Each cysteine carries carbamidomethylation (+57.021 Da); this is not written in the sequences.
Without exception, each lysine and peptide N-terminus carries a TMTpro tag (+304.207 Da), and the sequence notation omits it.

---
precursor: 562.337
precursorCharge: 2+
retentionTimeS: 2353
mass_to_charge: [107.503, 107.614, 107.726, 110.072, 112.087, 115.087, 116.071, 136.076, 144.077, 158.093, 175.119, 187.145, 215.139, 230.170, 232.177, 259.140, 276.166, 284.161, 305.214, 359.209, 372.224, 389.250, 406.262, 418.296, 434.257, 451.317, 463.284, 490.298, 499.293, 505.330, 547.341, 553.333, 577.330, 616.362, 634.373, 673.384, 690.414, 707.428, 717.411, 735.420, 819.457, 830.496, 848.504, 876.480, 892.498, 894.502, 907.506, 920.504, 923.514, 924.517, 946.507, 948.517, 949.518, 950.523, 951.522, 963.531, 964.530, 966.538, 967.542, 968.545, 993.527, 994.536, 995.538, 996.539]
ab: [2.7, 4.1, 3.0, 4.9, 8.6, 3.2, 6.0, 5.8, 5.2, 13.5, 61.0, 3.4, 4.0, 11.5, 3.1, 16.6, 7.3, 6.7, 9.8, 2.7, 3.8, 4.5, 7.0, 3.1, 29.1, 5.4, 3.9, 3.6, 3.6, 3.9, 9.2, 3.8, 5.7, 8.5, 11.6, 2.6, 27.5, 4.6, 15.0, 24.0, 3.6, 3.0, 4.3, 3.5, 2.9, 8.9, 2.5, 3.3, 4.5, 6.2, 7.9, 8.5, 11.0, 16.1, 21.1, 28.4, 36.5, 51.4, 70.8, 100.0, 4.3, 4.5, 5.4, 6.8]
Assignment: ELSTITR, high, 99%
Calculated mass: 1122.6569 Da; Share of listed intensity explained: 37%; Stretches of unproven order: none
Fragment assignments:
- Imm-R-17, 112.087
- y1-17, 158.093
- y1, 175.119
- y2-17, 259.140
- y2, 276.166
- intact tag, 305.214
- y3-17, 372.224
- y3, 389.250
- a1, 406.262
- b1, 434.257
- y4, 490.298
- b2, 547.341
- precursor-18^2, 553.333
- y5, 577.330
- b3-18, 616.362
- b3, 634.373
- y6-17, 673.384
- y6, 690.414
- a4, 707.428
- b4-18, 717.411
- b4, 735.420
- b5-18, 830.496
- b5, 848.504

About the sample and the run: Species of origin: Arabidopsis thaliana. Sample details: material: seedlings; medium: MS solid medium. Peptides were produced with trypsin as the protease. Fragmentation: HCD; instrument: Q Exactive HF.